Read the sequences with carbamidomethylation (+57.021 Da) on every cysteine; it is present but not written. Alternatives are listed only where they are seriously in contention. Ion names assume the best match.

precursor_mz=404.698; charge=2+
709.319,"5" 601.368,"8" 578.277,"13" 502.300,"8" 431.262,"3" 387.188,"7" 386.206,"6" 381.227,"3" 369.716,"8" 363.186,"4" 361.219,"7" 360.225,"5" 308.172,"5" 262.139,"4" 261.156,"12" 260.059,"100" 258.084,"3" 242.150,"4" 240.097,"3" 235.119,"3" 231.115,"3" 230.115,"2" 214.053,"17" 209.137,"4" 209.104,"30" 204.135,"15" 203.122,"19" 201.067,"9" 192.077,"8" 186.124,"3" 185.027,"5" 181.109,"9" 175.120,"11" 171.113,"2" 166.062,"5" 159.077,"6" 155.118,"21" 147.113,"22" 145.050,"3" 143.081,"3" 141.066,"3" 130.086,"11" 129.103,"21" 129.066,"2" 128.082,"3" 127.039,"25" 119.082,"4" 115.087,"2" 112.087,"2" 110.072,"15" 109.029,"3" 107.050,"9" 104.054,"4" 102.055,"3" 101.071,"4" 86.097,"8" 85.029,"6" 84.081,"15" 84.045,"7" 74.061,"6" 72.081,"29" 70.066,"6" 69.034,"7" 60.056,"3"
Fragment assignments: 147.113 (y1 +K); 262.139 (y2 +D); 363.186 (y3 +T); 578.277 (y6 +GGT); 709.319 (y7 +M); 231.115 (b2 +VM); 129.103 (y1-H2O); 130.086 (y1-NH3); 203.122 (a2); 72.081 (Imm-V); 74.061 (Imm-T); 84.081 (Imm-K-NH3); 104.054 (Imm-M)
Candidate: VMGGTTDK, very high, 99%
Molecular formula: C32H57N9O13S | Monoisotopic mass: 807.3797 Da | Explained intensity: 26% | Cleavages seen: 5 of 7 | Taxon: Caenorhabditis elegans
Further peaks fit a co-eluting peptide: AHVAAVGGK, charge 2, m/z 405.24; its peaks: 204.135 (y2); 209.104 (b2); 261.156 (y3); 308.172 (b3); 360.225 (y4); 431.262 (y5); 502.300 (y6); 601.368 (y7)

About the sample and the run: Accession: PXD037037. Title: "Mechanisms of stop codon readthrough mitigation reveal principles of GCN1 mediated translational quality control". Species listed for the study: Caenorhabditis elegans and Homo sapiens. Protein digestion was performed with trypsin. Mass spectrometer: Q Exactive HF. Fragmentation method: HCD.